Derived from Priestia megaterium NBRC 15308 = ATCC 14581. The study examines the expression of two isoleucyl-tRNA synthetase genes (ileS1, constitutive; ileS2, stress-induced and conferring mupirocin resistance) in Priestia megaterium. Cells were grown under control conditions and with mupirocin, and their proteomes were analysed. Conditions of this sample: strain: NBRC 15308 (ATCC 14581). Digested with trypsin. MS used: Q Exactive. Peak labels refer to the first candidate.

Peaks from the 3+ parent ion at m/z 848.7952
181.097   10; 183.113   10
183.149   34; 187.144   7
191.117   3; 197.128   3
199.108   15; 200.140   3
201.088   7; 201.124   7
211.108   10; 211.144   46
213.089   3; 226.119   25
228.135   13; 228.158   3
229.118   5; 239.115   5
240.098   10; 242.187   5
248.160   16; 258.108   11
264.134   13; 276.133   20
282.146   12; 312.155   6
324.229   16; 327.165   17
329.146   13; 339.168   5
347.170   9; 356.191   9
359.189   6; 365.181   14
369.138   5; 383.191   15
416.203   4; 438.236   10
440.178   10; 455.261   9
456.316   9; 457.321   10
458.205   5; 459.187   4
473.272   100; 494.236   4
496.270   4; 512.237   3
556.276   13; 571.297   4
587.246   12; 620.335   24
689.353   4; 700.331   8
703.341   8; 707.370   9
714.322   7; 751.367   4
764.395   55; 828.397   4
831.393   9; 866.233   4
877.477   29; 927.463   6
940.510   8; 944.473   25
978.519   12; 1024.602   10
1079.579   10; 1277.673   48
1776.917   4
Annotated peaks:
| m/z | ion |
|---|---|
| 181.097 | int(PT-H2O) |
| 183.149 | int(LP-CO) |
| 199.108 | int(PT) |
| 200.140 | a2 |
| 201.088 | int(EA) |
| 211.108 | b2-NH3 |
| 211.144 | int(LP) |
| 226.119 | int(PQ) |
| 228.135 | b2 |
| 240.098 | int(QE-H2O) |
| 248.160 | y2 |
| 258.108 | int(QE) |
| 276.133 | int(FQ) |
| 324.229 | int(LPL) |
| 327.165 | int(PQT) |
| 329.146 | int(QEA) |
| 339.168 | b3-NH3 |
| 347.170 | int(AFQ) |
| 356.191 | b3 |
| 359.189 | y3-NH3 |
| 455.261 | y4-H2O |
| 473.272 | y4 |
| 556.276 | b5 |
| 620.335 | y5 |
| 689.353 | y6-H2O |
| 703.341 | b6 |
| 707.370 | y6 |
| 764.395 | y7 |
| 831.393 | b7 |
| 877.477 | y8 |
| 927.463 | b8-NH3 |
| 944.473 | b8 |
| 978.519 | y9 |
| 1079.579 | y10 |
| 1277.673 | y12 |
Matches:
1. VQQEAFQLPLLPTTTIGSFPQTK [confident, 99%]
Molecular formula: C117H186N28O35; Backbone bonds with an ion: 15 of 22; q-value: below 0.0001